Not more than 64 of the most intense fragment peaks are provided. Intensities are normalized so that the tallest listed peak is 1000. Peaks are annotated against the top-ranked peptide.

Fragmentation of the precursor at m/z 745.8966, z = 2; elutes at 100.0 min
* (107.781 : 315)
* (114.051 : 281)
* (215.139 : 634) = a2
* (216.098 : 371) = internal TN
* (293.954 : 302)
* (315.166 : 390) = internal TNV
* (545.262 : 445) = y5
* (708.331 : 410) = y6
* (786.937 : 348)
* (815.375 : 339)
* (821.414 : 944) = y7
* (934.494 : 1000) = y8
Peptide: EITNVILYGSPER
Chance of being right: 90%
Modifications: none
Elemental formula: C66H107N17O22
Calculated monoisotopic mass: 1489.7777 Da
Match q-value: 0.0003
Measured neutral mass: 1489.779 Da
Order taken from the database: E1-V5, G9-R13

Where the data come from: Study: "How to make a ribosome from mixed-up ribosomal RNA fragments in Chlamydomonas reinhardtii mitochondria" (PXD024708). Species sampled: Chlamydomonas reinhardtii. Proteolysis was carried out with trypsin. Spectra were acquired on Q Exactive.